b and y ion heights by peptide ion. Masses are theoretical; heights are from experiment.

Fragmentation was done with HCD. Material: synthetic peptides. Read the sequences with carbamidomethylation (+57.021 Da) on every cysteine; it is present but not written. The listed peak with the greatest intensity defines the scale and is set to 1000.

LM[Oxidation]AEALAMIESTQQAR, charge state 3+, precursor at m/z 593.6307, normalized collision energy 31
175.119 [1000] [y1]
246.156 [62] [y2]
374.215 [73] [y3]
410.201 [23] [y7 2+]
461.206 [70] [b4]
466.743 [43] [y8 2+]
502.273 [59] [y4]
532.244 [75] [b5]
645.328 [17] [b6]
690.353 [241] [y6]
716.365 [141] [b7]
819.396 [230] [y7]
847.405 [190] [b8]
932.480 [65] [y8]
1063.520 [13] [y9]
1089.532 [10] [b10]

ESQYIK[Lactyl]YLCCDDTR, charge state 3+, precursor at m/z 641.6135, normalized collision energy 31
175.119 [1000] [y1]
276.167 [413] [y2]
345.140 [175] [b3]
391.194 [89] [y3]
411.206 [150] [b6 2+]
470.187 [11] [y7 2+]
508.204 [163] [b4]
549.279 [56] [b8 2+]
621.288 [89] [b5]
708.318 [43] [y10 2+]
821.404 [88] [b6]

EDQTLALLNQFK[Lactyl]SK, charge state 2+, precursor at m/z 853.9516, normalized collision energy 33
147.113 [181] [y1]
234.145 [272] [y2]
245.077 [78] [b2]
373.135 [204] [b3]
434.261 [516] [y3]
474.183 [176] [b4]
581.329 [512] [y4]
587.267 [82] [b5]
658.304 [109] [b6]
709.388 [177] [y5]
823.431 [725] [y6]
936.515 [838] [y7]
1049.599 [699] [y8]
1120.636 [1000] [y9]
1233.720 [342] [y10]
1334.768 [183] [y11]

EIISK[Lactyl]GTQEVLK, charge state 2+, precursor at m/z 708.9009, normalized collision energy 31
147.113 [513] [y1]
243.134 [732] [b2]
260.197 [116] [y2]
356.218 [34] [b3]
359.265 [36] [y3]
443.250 [26] [b4]
487.779 [190] [y8 2+]
488.308 [201] [y4]
531.295 [141] [y9 2+]
587.838 [45] [y10 2+]
616.366 [113] [y5]
643.366 [29] [b5]
644.380 [15] [y11 2+]
717.414 [90] [y6]
774.436 [1000] [y7]
974.552 [187] [y8]
1058.536 [15] [b9]
1061.584 [803] [y9]
1174.668 [261] [y10]

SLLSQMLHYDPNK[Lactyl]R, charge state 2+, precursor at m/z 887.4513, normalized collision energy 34
175.119 [84] [y1]
201.123 [208] [b2]
314.207 [95] [b3]
375.235 [18] [y2]
401.239 [34] [b4]
489.278 [6] [y3]
501.244 [52] [y7 2+]
529.298 [31] [b5]
557.786 [19] [y8 2+]
586.331 [1000] [y4]
623.306 [12] [y9 2+]
643.316 [22] [b11 2+]
660.339 [54] [b6]
687.335 [10] [y10 2+]
701.358 [106] [y5]
730.851 [37] [y11 2+]
773.423 [16] [b7]
787.393 [37] [y12 2+]
843.935 [4] [y13 2+]
864.421 [200] [y6]
910.482 [38] [b8]
1001.480 [306] [y7]
1073.545 [23] [b9]
1114.564 [151] [y8]
1188.572 [102] [b10]
1373.663 [39] [y10]
1399.667 [9] [b12]
1460.695 [74] [y11]
1573.779 [16] [y12]
1599.784 [7] [b13]

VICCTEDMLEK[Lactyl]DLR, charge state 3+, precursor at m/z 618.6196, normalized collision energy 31
175.119 [677] [y1]
213.160 [197] [b2]
288.203 [951] [y2]
302.177 [55] [y4 2+]
366.698 [38] [y5 2+]
373.190 [27] [b3]
403.230 [213] [y3]
423.240 [126] [y6 2+]
488.760 [29] [y7 2+]
603.346 [678] [y4]
726.314 [14] [b11 2+]
732.389 [1000] [y5]
763.311 [64] [b6]
845.473 [500] [y6]
976.513 [201] [y7]
1091.540 [162] [y8]

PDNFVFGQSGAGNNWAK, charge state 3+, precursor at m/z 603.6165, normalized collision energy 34
147.113 [451] [y1]
213.087 [394] [b2]
218.150 [218] [y2]
327.130 [835] [b3]
380.690 [59] [y7 2+]
404.229 [227] [y3]
474.198 [1000] [b4]
518.272 [201] [y4]
573.267 [852] [b5]
632.315 [186] [y5]
689.337 [942] [y6]
720.335 [212] [b6]
760.374 [386] [y7]
777.357 [42] [b7]
817.395 [846] [y8]
904.427 [764] [y9]
905.415 [479] [b8]
1089.507 [88] [y11]

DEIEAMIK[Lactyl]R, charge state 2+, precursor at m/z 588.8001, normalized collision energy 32
175.119 [384] [y1]
245.077 [1000] [b2]
358.161 [280] [b3]
375.235 [157] [y2]
487.203 [130] [b4]
488.319 [215] [y3]
531.287 [66] [y8 2+]
558.241 [90] [b5]
619.360 [372] [y4]
690.397 [609] [y5]
802.365 [4] [b7]
819.439 [798] [y6]
932.523 [270] [y7]
1061.566 [35] [y8]

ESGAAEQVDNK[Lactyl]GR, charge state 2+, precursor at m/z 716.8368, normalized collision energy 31
175.119 [1000] [y1]
232.140 [314] [y2]
274.103 [364] [b3]
345.140 [182] [b4]
380.701 [52] [y6 2+]
416.178 [195] [b5]
432.257 [44] [y3]
509.252 [38] [y8 2+]
545.220 [140] [b6]
546.299 [115] [y4]
580.289 [112] [y10 2+]
661.326 [866] [y5]
760.395 [693] [y6]
888.453 [874] [y7]
1017.496 [921] [y8]
1088.533 [435] [y9]
1216.592 [163] [y11]

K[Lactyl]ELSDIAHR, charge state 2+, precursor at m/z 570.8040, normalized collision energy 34
175.119 [211] [y1]
306.167 [3] [y5 2+]
312.178 [125] [y2]
330.166 [445] [b2]
349.683 [7] [y6 2+]
383.215 [162] [y3]
406.225 [27] [y7 2+]
443.250 [162] [b3]
470.746 [3] [y8 2+]
496.299 [298] [y4]
530.282 [16] [b4]
611.326 [163] [y5]
645.309 [39] [b5]
698.358 [588] [y6]
758.393 [8] [b6]
811.442 [1000] [y7]
829.430 [6] [b7]
940.485 [379] [y8]
966.489 [7] [b8]

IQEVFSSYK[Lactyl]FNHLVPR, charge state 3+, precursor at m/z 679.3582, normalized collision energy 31
175.119 [466] [y1]
186.124 [187] [y3 2+]
242.150 [812] [b2]
272.172 [1000] [y2]
368.217 [30] [y6 2+]
371.193 [528] [b3]
470.261 [82] [b4]
484.324 [94] [y4]
541.809 [159] [y8 2+]
577.790 [36] [b9 2+]
617.329 [60] [b5]
621.383 [131] [y5]
623.341 [118] [y9 2+]
651.324 [49] [b10 2+]
666.857 [138] [y10 2+]
710.373 [261] [y11 2+]
735.426 [218] [y6]
783.907 [486] [y12 2+]
833.441 [357] [y13 2+]
882.494 [353] [y7]
882.951 [33] [b14 2+]
897.962 [144] [y14 2+]
954.457 [50] [b8]
1082.611 [170] [y8]
1154.573 [24] [b9]
1245.674 [183] [y9]
1301.641 [46] [b10]
1332.706 [106] [y10]
1419.738 [127] [y11]